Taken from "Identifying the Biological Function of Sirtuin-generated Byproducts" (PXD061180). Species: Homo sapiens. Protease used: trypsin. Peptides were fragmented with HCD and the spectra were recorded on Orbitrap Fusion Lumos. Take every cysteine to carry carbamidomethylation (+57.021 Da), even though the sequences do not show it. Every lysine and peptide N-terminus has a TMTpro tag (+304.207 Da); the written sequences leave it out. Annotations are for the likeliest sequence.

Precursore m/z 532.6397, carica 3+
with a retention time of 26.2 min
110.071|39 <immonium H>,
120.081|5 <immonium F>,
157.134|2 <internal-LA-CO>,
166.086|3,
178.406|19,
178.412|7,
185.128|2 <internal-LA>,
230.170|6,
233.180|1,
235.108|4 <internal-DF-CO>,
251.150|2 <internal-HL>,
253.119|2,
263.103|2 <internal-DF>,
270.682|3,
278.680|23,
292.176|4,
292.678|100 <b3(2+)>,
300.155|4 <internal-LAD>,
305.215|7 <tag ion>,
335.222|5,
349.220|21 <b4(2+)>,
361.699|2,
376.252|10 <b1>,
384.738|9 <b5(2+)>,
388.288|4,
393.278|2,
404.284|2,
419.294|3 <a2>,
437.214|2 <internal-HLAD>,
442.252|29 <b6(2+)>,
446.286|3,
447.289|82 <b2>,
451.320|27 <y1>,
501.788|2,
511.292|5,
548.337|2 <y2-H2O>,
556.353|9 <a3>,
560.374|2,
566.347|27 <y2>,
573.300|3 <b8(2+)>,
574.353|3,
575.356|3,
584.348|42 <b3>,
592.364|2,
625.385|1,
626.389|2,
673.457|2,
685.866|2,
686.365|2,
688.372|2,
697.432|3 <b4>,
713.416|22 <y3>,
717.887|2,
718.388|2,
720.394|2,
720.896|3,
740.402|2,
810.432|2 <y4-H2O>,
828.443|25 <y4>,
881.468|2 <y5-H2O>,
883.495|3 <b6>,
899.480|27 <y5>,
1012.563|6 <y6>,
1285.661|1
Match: AAHLADFDK (0.99)
Modifications: only the fixed ones | Formula: C60[13C]14H116N14[15N]4O20 | Monoisotopic mass: 1594.8964 Da | Bonds covered: 8 of 8 | Source protein: 2-5A-dependent ribonuclease (RNASEL, Q05823) | Organism: Homo sapiens